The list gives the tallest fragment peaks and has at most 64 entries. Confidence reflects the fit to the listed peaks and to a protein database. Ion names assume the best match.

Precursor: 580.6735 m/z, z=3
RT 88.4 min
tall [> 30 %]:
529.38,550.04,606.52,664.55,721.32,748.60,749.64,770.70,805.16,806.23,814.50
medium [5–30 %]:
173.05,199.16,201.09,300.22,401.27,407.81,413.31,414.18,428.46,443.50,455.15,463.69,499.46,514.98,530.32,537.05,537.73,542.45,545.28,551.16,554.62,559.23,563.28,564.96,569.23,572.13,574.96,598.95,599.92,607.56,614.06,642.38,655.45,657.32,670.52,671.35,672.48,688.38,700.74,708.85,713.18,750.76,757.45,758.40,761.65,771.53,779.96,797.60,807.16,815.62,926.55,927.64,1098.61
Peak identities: a2 (173.05) | b2 (201.09) | b3 (300.22) | y3 (401.27) | y7 2+ (407.81) | b4 (413.31) | b8 2+ (428.46) | b9 2+ (463.69) | b14 3+ (499.46) | y4 (529.38) | y4 M+1 (530.32) | b5 (542.45) | b11 2+ (550.04) | precursor-H2O 3+ (574.96) | y11 2+ (599.92) | b12 2+ (606.52) | y5 (642.38) | y12-H2O 2+ (655.45) | y12 2+ (664.55) | b13 2+ or b6 (670.52) | y13 2+ (721.32) | b14 2+ (748.60) | y6 (757.45) | y6 M+1 (758.40) | y14 2+ (770.70) | b15 2+ (805.16) | y7 (814.50) | y7 M+1 (815.62) | b9 (926.55) | b11 (1098.61)
Peptide: SIVLEKNAAGDLQRLL
Confidence in the match: confident
Also possible: nothing close
Modified residues: none
Matched intensity: 64%
Backbone bonds with an ion: 12 of 15
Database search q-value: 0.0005
Taxon: Homo sapiens
Observed mass: 1738.999 Da
Stretches of unproven order: S1-I2, K6-A8

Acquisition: organism=Homo sapiens. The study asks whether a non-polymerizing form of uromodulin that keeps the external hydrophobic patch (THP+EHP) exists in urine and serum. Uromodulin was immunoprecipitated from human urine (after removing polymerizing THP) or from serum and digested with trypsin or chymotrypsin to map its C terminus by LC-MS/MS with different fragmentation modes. Sample conditions: method: Orbitrap Fusion Lumos, chymotrypsin digest, CID. Digestion of the proteins employed chymotrypsin. The technique used to fragment the peptides was CID. The fragment scans are low resolution (about ±0.5 m/z).